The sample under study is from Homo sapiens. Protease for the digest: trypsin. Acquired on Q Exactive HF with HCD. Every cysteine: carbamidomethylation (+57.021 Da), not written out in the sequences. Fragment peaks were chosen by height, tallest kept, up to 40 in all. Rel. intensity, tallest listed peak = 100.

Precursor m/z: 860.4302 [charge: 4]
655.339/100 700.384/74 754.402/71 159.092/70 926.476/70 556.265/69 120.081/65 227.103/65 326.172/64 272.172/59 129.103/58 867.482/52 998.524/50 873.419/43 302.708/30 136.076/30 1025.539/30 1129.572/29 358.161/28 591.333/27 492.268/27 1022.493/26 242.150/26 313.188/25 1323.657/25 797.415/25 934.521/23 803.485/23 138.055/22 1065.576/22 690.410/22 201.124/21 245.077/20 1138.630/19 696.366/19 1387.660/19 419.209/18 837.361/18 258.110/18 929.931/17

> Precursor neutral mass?
3437.692 Da. Working: subtract the proton mass 1.00728 from the m/z, then multiply by 4.

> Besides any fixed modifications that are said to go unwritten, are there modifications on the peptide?
Yes. To report: oxidation on M26.

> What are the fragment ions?
- y2 +PR, 272.172
- y3 +M(ox), 419.209
- y4 +H, 556.265
- y5 +V, 655.339
- y6 +V, 754.402
- y7 +L, 867.482
- y8 +M, 998.524
- y9 +M, 1129.572
- y11 +EE, 1387.660
- y16++, 1022.493
- b6, 700.384
- b8 +PE, 926.476
- b9 +V, 1025.539
- b10 +L, 1138.630
- y4-CH4SO, 492.268
- y5-CH4SO, 591.333
- y7-CH4SO, 803.485
- y8-CH4SO, 934.521
- y11-CH4SO, 1323.657
- a2, 201.124
- internal-PE, 227.103
- internal-LQ, 242.150
- internal-DE, 245.077
- internal-QE, 258.110
- internal-PEV, 326.172
- internal-LDE, 358.161
- immonium W, 159.092

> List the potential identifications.
VEKELTPEVLQEWLDELEEMMLVVHM(ox)PR 99%

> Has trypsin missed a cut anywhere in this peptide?
1 missed, following K3.